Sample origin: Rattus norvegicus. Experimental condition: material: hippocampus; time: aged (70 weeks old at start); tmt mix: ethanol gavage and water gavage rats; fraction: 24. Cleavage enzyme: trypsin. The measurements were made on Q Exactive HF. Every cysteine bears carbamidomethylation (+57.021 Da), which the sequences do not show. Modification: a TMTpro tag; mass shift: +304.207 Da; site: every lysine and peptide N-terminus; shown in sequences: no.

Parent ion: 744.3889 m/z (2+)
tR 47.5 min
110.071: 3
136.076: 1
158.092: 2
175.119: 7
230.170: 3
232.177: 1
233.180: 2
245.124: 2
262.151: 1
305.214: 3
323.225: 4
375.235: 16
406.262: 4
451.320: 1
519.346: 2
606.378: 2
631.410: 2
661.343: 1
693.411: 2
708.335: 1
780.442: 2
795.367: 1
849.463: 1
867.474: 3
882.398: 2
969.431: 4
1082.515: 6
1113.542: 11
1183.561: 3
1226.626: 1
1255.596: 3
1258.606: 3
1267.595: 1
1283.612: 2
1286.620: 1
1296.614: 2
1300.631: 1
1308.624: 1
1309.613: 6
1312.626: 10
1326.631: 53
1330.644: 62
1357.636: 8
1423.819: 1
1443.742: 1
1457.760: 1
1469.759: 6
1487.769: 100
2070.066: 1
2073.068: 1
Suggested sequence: TLSSSSMDLSR [0.99]
Mods: only the fixed ones; Chemical formula: C54[13C]7H107N15[15N]2O23S; Mass error: +0.7 ppm; Matched intensity: 48%; Bond coverage: 9 of 10; Protein's organism: Rattus norvegicus; Neutral mass: 1486.763 Da
Fragment assignments:
110.071: 3 [?]
136.076: 1 [?]
158.092: 2 [y1-NH3]
175.119: 7 [y1]
230.170: 3 [?]
232.177: 1 [?]
233.180: 2 [?]
245.124: 2 [y2-NH3]
262.151: 1 [y2]
305.214: 3 [intact tag]
323.225: 4 [?]
375.235: 16 [y3]
406.262: 4 [b1]
451.320: 1 [?]
519.346: 2 [b2]
606.378: 2 [b3]
631.410: 2 [?]
661.343: 1 [?]
693.411: 2 [b4]
708.335: 1 [y6]
780.442: 2 [b5]
795.367: 1 [y7]
849.463: 1 [b6-H2O]
867.474: 3 [b6]
882.398: 2 [y8]
969.431: 4 [y9]
1082.515: 6 [y10]
1113.542: 11 [b8]
1183.561: 3 [?]
1226.626: 1 [b9]
1255.596: 3 [?]
1258.606: 3 [?]
1267.595: 1 [?]
1283.612: 2 [?]
1286.620: 1 [?]
1296.614: 2 [?]
1300.631: 1 [?]
1308.624: 1 [?]
1309.613: 6 [?]
1312.626: 10 [?]
1326.631: 53 [?]
1330.644: 62 [?]
1357.636: 8 [?]
1423.819: 1 [?]
1443.742: 1 [?]
1457.760: 1 [?]
1469.759: 6 [?]
1487.769: 100 [precursor]
2070.066: 1 [?]
2073.068: 1 [?]